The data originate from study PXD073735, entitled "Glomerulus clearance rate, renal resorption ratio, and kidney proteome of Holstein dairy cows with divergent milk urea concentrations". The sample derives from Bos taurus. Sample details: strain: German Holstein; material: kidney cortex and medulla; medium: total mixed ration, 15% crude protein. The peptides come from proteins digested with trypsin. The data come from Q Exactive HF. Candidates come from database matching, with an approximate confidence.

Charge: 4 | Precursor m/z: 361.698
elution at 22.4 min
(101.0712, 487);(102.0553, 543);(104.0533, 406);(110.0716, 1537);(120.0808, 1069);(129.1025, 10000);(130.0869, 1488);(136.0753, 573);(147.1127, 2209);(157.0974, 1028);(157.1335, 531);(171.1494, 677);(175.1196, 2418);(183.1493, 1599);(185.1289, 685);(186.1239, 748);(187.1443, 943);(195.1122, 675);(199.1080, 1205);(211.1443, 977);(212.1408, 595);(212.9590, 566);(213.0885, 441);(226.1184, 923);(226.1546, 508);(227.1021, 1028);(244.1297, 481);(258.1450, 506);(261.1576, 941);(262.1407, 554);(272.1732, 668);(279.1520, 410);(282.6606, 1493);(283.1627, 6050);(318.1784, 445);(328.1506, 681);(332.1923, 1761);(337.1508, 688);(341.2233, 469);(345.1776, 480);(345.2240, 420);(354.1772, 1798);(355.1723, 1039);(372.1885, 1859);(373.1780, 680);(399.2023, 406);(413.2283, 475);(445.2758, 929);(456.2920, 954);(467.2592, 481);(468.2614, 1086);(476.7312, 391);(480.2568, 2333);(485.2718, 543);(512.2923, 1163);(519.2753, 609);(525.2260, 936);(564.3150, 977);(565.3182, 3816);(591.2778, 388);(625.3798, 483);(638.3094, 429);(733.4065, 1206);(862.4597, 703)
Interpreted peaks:
m/z 147.1127: y1
m/z 262.1407: y2
m/z 519.2753: y4
m/z 733.4065: y6
m/z 862.4597: y7
m/z 480.2568: y8^2
m/z 244.1297: b2
m/z 372.1885: b3
m/z 485.2718: b4
m/z 129.1025: y1-H2O
m/z 130.0869: y1-NH3
m/z 373.1780: y3-H2O
m/z 226.1184: b2-H2O
m/z 227.1021: b2-NH3
m/z 354.1772: b3-H2O
m/z 467.2592: b4-H2O
m/z 564.3150: b5-H2O
m/z 282.6606: b5-H2O^2
m/z 328.1506: int. PET
m/z 101.0712: imm(Q)
m/z 102.0553: imm(E)
Candidate peptides:
- KDQLPETIKEDK (99%)
Mods: none
Chemical formula: C62H106N16O23
Calculated mass: 1442.7617 Da
Explained intensity: 42%
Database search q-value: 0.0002
Organism: Bos taurus
Order not shown by the fragments: K1-D2, T7-I8, K9-E10